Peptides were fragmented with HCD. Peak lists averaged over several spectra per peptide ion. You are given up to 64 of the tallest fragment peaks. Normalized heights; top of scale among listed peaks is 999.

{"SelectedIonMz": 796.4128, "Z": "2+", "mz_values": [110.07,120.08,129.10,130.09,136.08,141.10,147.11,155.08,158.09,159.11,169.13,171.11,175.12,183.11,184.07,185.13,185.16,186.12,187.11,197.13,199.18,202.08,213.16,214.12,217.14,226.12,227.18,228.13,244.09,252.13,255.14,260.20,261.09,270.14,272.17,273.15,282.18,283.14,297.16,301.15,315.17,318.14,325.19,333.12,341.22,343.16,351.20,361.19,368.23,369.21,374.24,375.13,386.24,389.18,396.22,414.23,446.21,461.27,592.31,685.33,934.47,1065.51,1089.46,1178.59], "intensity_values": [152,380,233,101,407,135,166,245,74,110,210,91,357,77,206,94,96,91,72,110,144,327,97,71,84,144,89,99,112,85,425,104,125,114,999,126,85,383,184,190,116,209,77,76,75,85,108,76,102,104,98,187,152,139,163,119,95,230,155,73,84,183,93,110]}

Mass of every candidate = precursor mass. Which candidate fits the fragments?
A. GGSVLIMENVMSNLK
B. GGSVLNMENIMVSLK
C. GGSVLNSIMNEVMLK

It's A: GGSVLIMENVMSNLK. Counting the matched b and y ions gives 11 for A, 6 for B and 6 for C.

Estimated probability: 99%
Ions assigned: y1 = 147.11; y2 = 260.20; y3 = 374.24; y4 = 461.27; y5 = 592.31; y8 = 934.47; y9 = 1065.51; y10 = 1178.59; b3 = 202.08; b4 = 301.15; b5 = 414.23; y1-H2O = 129.10; y1-NH3 = 130.09; b3-H2O = 184.07; b4-H2O = 283.14; b5-H2O = 396.22; a4 = 273.15; a5 = 386.24; int SNL-H2O = 297.16; int SNL = 315.17; int VMS = 318.14; int MSN = 333.12; int ENV = 343.16; int MEN = 375.13; int MSNL = 446.21